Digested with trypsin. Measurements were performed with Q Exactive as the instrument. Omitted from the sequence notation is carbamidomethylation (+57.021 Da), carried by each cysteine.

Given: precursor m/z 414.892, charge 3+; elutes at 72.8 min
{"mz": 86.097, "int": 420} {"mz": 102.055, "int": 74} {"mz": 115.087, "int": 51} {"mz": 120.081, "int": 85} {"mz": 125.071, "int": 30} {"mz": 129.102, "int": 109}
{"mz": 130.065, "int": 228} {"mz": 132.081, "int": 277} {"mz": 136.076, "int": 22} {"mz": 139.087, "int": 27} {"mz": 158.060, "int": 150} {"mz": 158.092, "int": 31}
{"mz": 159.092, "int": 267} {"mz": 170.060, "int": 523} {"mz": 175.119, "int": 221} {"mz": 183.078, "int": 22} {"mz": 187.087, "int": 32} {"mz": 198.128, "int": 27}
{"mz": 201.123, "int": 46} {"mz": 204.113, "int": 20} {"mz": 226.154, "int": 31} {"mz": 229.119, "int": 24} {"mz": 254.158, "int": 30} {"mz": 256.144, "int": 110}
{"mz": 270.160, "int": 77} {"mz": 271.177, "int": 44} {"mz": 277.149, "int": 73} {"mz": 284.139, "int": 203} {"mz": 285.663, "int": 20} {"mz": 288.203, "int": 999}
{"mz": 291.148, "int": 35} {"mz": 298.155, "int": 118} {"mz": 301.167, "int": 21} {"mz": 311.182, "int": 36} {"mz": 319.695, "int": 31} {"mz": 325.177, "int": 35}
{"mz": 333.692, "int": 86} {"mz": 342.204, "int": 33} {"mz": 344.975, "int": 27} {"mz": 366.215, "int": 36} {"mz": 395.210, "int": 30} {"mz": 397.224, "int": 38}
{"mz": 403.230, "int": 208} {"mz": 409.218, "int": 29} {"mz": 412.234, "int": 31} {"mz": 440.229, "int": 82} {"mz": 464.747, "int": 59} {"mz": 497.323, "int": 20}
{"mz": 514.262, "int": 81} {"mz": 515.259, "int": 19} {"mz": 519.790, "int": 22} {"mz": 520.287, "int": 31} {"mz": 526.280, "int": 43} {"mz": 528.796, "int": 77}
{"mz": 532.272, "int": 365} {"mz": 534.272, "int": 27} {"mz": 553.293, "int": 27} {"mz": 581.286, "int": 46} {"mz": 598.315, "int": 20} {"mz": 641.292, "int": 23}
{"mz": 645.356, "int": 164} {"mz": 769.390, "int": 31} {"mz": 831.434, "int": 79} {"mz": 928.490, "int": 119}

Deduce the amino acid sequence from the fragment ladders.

The precursor appears at m/z 414.892 with charge 3+; its neutral mass is 1241.654 Da.

The y ladder begins at 19.018 (water plus a proton) and is read from the C-terminus:
y1 175.119: +156.101 = R
y2 288.203: +113.084 = L/I
y3 403.230: +115.027 = D
y4 532.272: +129.042 = E
y5 645.356: +113.084 = L/I
y6 831.434: +186.078 = W
y7 928.490: +97.056 = P
Whole peptide (MH+) minus the last y ion: 314.17 = a gap that could be K + W

The b ladder begins at 1.007 (a proton) and is read from the N-terminus:
b(n) 412.234: +411.227 = an unassigned stretch
b(n) 598.315: +186.081 = W

So far the sequence reads (314.17 Da)PWLEDLR, with masses in place of the unread parts. Read L as L or I.

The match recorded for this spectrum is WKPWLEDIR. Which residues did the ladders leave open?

The gap of 314.17 is WK, calculated 314.174.
The peptide's calculated mass is 1241.656 Da.

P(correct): 99%
Assigned peaks:
Imm-L/I	86.097
Imm-E	102.055
b2 2+	158.092
Imm-W	159.092
y1	175.119
internal DI-CO	201.123
internal KP	226.154
internal DI	229.119
internal PW-CO	256.144
y2-NH3	271.177
internal PW	284.139
y2	288.203
b4-NH3 2+	291.148
b2-NH3	298.155
b3-NH3	395.210
internal PWL	397.224
y3	403.230
precursor-NH3 3+	409.218
b3	412.234
y7 2+	464.747
y4-H2O	514.262
y8-H2O 2+	519.790
y8-NH3 2+	520.287
y8 2+	528.796
y4	532.272
b4-NH3	581.286
b4	598.315
internal PWLED	641.292
y5	645.356
y6	831.434
y7	928.490